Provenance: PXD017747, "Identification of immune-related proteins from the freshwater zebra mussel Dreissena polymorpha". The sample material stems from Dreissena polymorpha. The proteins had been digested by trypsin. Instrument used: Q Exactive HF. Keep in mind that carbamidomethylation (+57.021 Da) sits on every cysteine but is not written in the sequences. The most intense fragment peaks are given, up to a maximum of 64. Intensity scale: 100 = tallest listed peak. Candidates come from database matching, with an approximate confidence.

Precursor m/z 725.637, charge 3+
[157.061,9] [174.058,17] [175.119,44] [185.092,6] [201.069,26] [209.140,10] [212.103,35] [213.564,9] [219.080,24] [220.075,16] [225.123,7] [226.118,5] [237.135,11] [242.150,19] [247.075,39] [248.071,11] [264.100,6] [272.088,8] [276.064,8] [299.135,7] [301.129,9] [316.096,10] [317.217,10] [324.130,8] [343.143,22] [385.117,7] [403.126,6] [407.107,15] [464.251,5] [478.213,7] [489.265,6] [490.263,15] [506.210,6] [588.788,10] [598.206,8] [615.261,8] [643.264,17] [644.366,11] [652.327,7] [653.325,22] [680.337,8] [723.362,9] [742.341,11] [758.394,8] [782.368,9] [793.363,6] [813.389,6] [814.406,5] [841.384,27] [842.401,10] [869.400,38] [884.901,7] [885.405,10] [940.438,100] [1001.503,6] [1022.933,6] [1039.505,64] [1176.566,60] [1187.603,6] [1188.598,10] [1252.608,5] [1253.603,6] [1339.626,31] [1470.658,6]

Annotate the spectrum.
175.119  y1+ +R
490.263  y4+ +TVD
653.325  y5+ +Y
782.368  y6+ +E
869.400  y7+ +S
940.438  y8+ +A
1039.505  y9+ +V
1176.566  y10+ +H
588.788  y10++
1339.626  y11+ +Y
1470.658  y12+ +M
841.384  y14++ +PN
884.901  y15++ +S
247.075  b2+ +MD
407.107  b3+ +C
219.080  a2+
185.092  int. SP
209.140  int. HV-CO
212.103  int. PN
220.075  int. CS-CO
237.135  int. HV
248.071  int. CS
276.064  int. DC
299.135  int. SPN
301.129  int. YH
343.143  int. PNM
506.210  int. PNMY
643.264  int. PNMYH
885.405  y15++ isotope

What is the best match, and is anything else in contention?
1. MDCSPNMYHVASEYTVDR (99%)

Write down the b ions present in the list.
b2 and b3.

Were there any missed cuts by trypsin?
Zero missed sites.

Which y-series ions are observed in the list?
y1, y4, y5, y6, y7, y8, y9, y10, y11, y12, y14 and y15.